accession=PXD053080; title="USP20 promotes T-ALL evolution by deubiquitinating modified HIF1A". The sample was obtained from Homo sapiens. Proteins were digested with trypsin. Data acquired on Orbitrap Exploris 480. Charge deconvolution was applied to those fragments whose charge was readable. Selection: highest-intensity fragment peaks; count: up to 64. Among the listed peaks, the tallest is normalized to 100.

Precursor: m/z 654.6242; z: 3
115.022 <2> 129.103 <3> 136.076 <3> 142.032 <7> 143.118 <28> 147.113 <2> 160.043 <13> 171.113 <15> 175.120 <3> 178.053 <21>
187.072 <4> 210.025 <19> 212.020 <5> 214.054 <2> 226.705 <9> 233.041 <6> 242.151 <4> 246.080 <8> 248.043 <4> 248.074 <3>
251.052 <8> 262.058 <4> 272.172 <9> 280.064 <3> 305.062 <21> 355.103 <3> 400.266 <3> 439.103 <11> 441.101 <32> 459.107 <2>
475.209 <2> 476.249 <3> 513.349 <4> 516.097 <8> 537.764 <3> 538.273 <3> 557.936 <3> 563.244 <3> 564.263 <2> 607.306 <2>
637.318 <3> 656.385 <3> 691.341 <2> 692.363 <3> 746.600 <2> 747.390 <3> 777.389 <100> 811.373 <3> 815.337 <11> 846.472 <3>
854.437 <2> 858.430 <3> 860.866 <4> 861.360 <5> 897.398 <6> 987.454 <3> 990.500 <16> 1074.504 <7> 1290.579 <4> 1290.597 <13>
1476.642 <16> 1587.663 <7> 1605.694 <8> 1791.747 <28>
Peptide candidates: {"AVADEGESESEDDDLKPR": "secure, 99%"}
Theoretical neutral mass: 1960.8498 Da
Error: +0.5 ppm
Matched intensity: 27%
Bonds covered: 11 of 17
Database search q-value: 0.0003
From protein: Ubiquitin carboxyl-terminal hydrolase 20 (USP20, Q9Y2K6)
Species: Homo sapiens
Observed mass: 1960.851 Da
Termini: one end was not made by the enzyme
Stretches of unproven order: A1-V2, G6-E7, S8-E9, S10-E11
Fragment matches: {"a2": 143.118, "b2": 171.113, "y1": 175.120, "b3": 242.151, "y2": 272.172, "y3": 400.266, "y4": 513.349, "y9++": 537.764, "y7": 858.430, "y15++": 860.866, "y15++ iso1": 861.360, "y9": 1074.504, "y11": 1290.579, "y13": 1476.642, "y14-H2O": 1587.663, "y14": 1605.694, "y16": 1791.747}